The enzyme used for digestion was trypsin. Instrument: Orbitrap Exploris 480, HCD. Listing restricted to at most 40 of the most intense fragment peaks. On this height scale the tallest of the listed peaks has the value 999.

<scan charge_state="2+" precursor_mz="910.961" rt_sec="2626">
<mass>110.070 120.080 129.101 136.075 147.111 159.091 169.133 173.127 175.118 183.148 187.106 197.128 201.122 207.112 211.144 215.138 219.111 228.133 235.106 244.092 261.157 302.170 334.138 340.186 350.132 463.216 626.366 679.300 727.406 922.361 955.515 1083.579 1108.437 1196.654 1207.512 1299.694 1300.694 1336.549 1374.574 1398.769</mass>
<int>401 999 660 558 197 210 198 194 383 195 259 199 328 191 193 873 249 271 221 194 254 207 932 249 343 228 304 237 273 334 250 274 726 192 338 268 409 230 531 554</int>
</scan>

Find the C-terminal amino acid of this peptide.
It is arginine (R).

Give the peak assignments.
175.118 is y(1) | 626.366 is y(5) | 727.406 is y(6) | 955.515 is y(8) | 1083.579 is y(9) | 1196.654 is y(10) | 235.106 is b(2) | 207.112 is a(2) | 120.080 is F immonium

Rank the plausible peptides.
SFQDFLQLDTPPEKR
Conf.: 98%